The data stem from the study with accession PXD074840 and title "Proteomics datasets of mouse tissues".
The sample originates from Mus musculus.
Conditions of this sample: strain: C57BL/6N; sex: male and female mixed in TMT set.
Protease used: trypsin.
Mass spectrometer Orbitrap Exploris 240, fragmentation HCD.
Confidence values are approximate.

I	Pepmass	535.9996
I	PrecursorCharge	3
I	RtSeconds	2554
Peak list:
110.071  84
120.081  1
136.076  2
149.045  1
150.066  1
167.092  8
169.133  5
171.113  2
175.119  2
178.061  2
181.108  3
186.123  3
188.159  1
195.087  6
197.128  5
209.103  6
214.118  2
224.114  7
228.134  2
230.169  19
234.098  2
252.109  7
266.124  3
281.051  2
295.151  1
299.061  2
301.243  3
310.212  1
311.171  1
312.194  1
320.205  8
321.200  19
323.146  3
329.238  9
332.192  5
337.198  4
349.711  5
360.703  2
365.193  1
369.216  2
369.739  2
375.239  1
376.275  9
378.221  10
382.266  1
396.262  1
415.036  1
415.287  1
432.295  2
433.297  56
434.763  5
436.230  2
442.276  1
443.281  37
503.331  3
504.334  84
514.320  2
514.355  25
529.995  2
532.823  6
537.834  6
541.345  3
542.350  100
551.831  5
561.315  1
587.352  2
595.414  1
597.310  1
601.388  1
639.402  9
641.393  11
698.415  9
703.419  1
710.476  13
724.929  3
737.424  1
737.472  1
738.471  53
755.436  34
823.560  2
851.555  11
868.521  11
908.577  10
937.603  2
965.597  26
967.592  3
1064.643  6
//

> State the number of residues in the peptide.
12 residues long.

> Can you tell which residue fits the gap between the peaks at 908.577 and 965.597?
That is a gap of 57.020, so it matches glycine (G) (residue mass 57.021).

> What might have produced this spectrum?
1. [+229.1629]-VNVPVIGGHAGK[+229.1629] 99%

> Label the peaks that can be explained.
immonium H = 110.071, internal GH-CO = 167.092, internal VP-CO = 169.133, internal IG = 171.113, internal HA-CO = 181.108, internal NV-CO = 186.123, internal GH = 195.087, internal VP = 197.128, internal HA = 209.103, internal NV = 214.118, internal IGG = 228.134, intact tag = 230.169, internal GGH = 252.109, internal GHA = 266.124, a1 = 301.243, internal PVI = 310.212, internal NVP = 311.171, y4 2+ = 321.200, internal GGHA = 323.146, b1 = 329.238, y5 2+ = 349.711, internal IGGH = 365.193, y1 = 376.275, y6 2+ = 378.221, a2 = 415.287, y2 = 433.297, y7 2+ = 434.763, b2 = 443.281, y3 = 504.334, a3 = 514.355, p-H2O 3+ = 529.995, y9 2+ = 532.823, b3 = 542.350, b9 2+ = 551.831, internal PVIGGH = 561.315, b10 2+ = 587.352, b4 = 639.402, y4 = 641.393, y5 = 698.415, a5 = 710.476, b5 = 738.471, y6 = 755.436, a6 = 823.560, b6 = 851.555, y7 = 868.521, b7 = 908.577, a8 = 937.603, b8 = 965.597, y8 = 967.592, y9 = 1064.643

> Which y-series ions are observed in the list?
y1, y2, y3, y4, y5, y6, y7, y8 and y9.

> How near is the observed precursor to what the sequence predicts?
The error is +0.1 ppm relative to the theoretical m/z of 535.9995.

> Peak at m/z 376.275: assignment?
You are looking at y1 at m/z 376.275, which corresponds to the last residue (K), charge 1+.